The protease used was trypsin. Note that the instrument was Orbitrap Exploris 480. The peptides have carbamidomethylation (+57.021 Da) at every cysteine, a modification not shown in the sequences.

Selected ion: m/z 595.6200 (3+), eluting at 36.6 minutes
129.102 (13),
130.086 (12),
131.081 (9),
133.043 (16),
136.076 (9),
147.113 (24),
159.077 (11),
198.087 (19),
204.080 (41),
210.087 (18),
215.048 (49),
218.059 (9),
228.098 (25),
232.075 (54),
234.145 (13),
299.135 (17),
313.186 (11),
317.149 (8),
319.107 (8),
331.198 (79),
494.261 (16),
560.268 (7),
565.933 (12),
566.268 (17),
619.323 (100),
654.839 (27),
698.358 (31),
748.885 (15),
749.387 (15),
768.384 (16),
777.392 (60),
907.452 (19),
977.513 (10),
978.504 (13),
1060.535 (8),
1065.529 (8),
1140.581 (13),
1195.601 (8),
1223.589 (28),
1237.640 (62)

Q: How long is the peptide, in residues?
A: A total of 16 residues.

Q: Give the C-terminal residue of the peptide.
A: It is lysine (K).

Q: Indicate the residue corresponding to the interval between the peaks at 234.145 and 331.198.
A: gap=97.053; residue=proline (P); residue mass=97.053

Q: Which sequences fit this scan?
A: ACGTSAPYMRPVYPSK
Estimated probability: 0.99
Other candidates: none found

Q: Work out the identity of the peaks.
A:
* 129.102 = y1-H2O
* 130.086 = y1-NH3
* 131.081 = int. GT-CO
* 133.043 = imm. C(cam)
* 136.076 = imm. Y
* 147.113 = y1
* 159.077 = int. GT
* 204.080 = a2
* 218.059 = int. CG
* 232.075 = b2
* 234.145 = y2
* 313.186 = y3-H2O
* 319.107 = int. CGT
* 331.198 = y3
* 494.261 = y4
* 619.323 = y10++
* 654.839 = y11++
* 698.358 = y12++
* 748.885 = y13++
* 749.387 = y13++ iso1
* 768.384 = y14-H2O++
* 777.392 = y14++
* 1140.581 = y9
* 1237.640 = y10